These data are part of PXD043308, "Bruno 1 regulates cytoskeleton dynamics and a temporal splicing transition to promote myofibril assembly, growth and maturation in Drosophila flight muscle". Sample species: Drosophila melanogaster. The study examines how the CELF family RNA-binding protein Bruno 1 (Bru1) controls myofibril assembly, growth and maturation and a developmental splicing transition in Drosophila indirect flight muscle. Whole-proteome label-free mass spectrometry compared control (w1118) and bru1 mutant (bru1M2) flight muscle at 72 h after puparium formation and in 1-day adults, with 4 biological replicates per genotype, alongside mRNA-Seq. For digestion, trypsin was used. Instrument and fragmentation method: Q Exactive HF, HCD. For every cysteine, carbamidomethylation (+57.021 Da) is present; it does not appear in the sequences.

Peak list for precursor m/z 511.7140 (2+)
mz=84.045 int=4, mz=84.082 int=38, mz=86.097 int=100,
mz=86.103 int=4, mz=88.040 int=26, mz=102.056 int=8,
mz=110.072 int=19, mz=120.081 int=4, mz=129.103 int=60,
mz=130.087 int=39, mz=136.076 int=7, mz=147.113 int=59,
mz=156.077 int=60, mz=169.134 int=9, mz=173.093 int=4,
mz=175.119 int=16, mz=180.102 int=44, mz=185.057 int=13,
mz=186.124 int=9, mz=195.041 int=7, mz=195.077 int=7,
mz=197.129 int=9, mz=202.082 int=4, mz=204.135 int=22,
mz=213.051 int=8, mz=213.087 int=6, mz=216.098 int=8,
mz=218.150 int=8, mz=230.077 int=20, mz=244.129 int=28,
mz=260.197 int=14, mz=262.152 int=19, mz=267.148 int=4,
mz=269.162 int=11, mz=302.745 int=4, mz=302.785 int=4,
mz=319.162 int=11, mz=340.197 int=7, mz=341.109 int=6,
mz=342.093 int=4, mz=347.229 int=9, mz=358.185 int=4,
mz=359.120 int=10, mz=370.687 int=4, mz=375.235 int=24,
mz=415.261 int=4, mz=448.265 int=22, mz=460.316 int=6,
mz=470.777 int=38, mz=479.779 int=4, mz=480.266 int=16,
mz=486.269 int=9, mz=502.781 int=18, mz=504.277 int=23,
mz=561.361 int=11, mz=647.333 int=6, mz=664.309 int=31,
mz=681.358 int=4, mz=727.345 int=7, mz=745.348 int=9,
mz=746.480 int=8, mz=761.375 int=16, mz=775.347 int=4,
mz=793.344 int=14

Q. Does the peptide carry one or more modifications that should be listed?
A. None.

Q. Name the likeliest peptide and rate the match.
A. DNECELSR
Estimated confidence: 0.99
Alternatives: nothing close

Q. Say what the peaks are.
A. 175.12 = y1, 262.15 = y2, 375.24 = y3, 504.28 = y4, 664.31 = y5, 793.34 = y6, 230.08 = b2, 359.12 = b3, 486.27 = y4-H2O, 244.13 = y4-NH3 2+, 775.35 = y6-H2O, 213.05 = b2-NH3, 341.11 = b3-H2O, 342.09 = b3-NH3, 88.04 = a1, 202.08 = a2, 84.05 = imm(E-H2O), 86.10 = imm(L/I), 102.06 = imm(E)

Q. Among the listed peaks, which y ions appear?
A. y1, y2, y3, y4, y5 and y6.